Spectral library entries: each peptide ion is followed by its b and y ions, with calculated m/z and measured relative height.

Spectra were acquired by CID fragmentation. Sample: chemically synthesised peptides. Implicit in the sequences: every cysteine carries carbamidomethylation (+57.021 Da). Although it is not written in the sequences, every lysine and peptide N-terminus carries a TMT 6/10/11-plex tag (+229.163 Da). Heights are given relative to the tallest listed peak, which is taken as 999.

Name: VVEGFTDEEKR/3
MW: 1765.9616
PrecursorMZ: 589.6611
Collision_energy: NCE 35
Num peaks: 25
175.119 40 y(1)
266.692 559 y(2)^2
329.239 120 b(1)
331.213 140 y(3)^2
395.735 999 y(4)^2
428.307 90 b(2)
453.248 50 y(5)^2
503.772 30 y(6)^2
532.377 50 y(2)
557.350 230 b(3)
577.306 40 y(7)^2
605.817 230 y(8)^2
614.371 130 b(4)
661.419 60 y(3)
670.338 120 y(9)^2
719.872 500 y(10)^2
761.440 140 b(5)
790.462 40 y(4)
796.932 300 b(10)^2
862.487 40 b(6)
905.489 20 y(5)
977.514 420 b(7)
1006.537 10 y(6)
1106.557 60 b(8)
1235.599 100 b(9)

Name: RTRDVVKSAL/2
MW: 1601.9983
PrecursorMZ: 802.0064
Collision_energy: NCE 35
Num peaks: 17
386.271 50 b(1)
487.319 30 b(2)
558.851 10 y(8)^2
609.374 40 y(9)^2
643.420 260 b(3)
647.429 130 y(4)
657.424 140 b(7)^2
700.941 100 b(8)^2
736.459 619 b(9)^2
746.497 100 y(5)
758.447 430 b(4)
845.566 999 y(6)
857.515 20 b(5)
956.584 40 b(6)
960.593 370 y(7)
1116.694 40 y(8)
1217.741 90 y(9)

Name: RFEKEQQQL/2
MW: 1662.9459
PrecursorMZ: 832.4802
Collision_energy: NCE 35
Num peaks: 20
386.271 60 b(1)
501.793 20 y(6)^2
510.324 80 b(4)^2
516.278 10 y(4)
533.340 30 b(2)
566.314 50 y(7)^2
574.845 290 b(5)^2
638.874 190 b(6)^2
639.848 10 y(8)^2
645.320 30 y(5)
662.382 170 b(3)
702.904 340 b(7)^2
766.933 999 b(8)^2
1002.578 210 y(6)
1019.640 40 b(4)
1131.621 40 y(7)
1148.683 100 b(5)
1276.741 50 b(6)
1278.689 100 y(8)
1404.800 40 b(7)

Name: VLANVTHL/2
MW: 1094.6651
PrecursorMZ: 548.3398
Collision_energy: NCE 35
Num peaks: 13
269.161 350 y(2)
329.239 40 b(1)
370.208 110 y(3)
442.323 30 b(2)
469.277 260 y(4)
482.793 899 b(7)^2
513.360 40 b(3)
583.320 10 y(5)
627.403 170 b(4)
654.357 20 y(6)
726.471 360 b(5)
767.441 40 y(7)
827.519 999 b(6)

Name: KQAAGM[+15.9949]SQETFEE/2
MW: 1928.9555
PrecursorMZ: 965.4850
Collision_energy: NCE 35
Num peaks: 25
525.219 29 y(4)
531.312 29 b(6)^2
574.829 43 b(7)^2
587.428 159 b(1)
638.858 159 b(8)^2
654.262 14 y(5)
703.379 405 b(9)^2
715.487 145 b(2)
753.903 463 b(10)^2
782.320 29 y(6)
786.524 463 b(3)
827.437 333 b(11)^2
857.561 290 b(4)
869.352 130 y(7)
891.958 999 b(12)^2
914.582 101 b(5)
1061.618 101 b(6)
1073.409 29 y(9)
1144.446 29 y(10)
1148.650 43 b(7)
1215.483 14 y(11)
1276.708 58 b(8)
1343.542 29 y(12)
1405.751 72 b(9)
1506.799 29 b(10)

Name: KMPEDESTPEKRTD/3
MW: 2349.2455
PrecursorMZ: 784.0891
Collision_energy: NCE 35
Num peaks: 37
294.218 13 b(1)^2
359.738 40 b(2)^2
374.729 186 y(4)^2
472.786 53 b(4)^2
487.777 107 y(6)^2
530.299 346 b(5)^2
538.301 80 y(7)^2
581.817 333 y(8)^2
587.428 186 b(1)
594.820 80 b(6)^2
638.336 120 b(7)^2
646.338 999 y(9)^2
688.860 107 b(8)^2
703.852 253 y(10)^2
718.469 240 b(2)
737.387 53 b(9)^2
748.451 213 y(4)
768.373 67 y(11)^2
801.908 80 b(10)^2
815.521 27 b(3)
816.899 133 y(12)^2
877.494 13 y(5)
882.420 120 y(13)^2
944.564 120 b(4)
974.547 120 y(6)
980.537 53 b(11)^2
1058.587 80 b(12)^2
1059.591 626 b(5)
1075.594 53 y(7)
1162.627 40 y(8)
1188.633 93 b(6)
1275.666 13 b(7)
1291.669 80 y(9)
1376.713 27 b(8)
1406.696 13 y(10)
1602.809 40 b(10)
1632.791 27 y(12)

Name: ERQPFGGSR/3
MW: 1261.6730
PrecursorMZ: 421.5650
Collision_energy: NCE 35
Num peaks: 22
131.579 120 y(2)^2
175.119 120 y(1)
188.601 10 y(4)^2
258.161 649 b(2)^2
262.151 50 y(2)
310.661 190 y(6)^2
319.172 90 y(3)
322.190 400 b(3)^2
359.213 200 b(1)
370.716 30 b(4)^2
374.690 30 y(7)^2
376.194 999 y(4)
444.250 130 b(5)^2
452.741 150 y(8)^2
472.761 110 b(6)^2
501.272 340 b(7)^2
515.314 280 b(2)
523.262 360 y(5)
544.788 430 b(8)^2
620.315 669 y(6)
643.372 20 b(3)
748.374 110 y(7)